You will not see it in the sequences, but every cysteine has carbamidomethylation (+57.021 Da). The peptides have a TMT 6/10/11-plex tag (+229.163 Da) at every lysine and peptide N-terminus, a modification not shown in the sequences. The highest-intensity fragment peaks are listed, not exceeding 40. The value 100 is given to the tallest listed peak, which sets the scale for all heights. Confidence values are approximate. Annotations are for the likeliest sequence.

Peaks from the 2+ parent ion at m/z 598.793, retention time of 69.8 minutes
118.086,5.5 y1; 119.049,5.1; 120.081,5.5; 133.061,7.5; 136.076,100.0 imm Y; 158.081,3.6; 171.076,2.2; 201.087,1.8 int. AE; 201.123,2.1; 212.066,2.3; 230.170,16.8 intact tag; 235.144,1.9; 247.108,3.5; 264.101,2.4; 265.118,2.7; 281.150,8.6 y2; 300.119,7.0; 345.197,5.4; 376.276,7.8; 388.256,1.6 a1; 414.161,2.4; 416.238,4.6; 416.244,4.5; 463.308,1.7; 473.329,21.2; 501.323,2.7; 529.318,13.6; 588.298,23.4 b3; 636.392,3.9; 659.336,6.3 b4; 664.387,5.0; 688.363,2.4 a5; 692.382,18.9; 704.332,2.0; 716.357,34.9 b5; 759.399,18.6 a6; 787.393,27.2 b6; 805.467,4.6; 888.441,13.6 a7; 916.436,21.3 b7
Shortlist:
  WGDAGAEYV	0.99
PTMs: only the fixed ones
Elemental formula: C52[13C]4H78N11[15N]O17
Protein match: Glyceraldehyde-3-phosphate dehydrogenase (GAPDH, P04406)
Taxon: Homo sapiens
Neutral mass: 1195.571 Da
Order not shown by the fragments: W1-D3

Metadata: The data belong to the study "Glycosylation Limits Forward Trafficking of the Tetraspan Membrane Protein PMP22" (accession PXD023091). Sample origin: Homo sapiens. Recorded for this sample: strain: HEK293; material: cell lysate; treatment: anti-myc co-immunoprecipitation (PMP22 bait); extract: anti-myc immunoprecipitate; method: TMT 6-plex, MudPIT LC-MS/MS. Protease used: trypsin. Fragment ions were generated by HCD.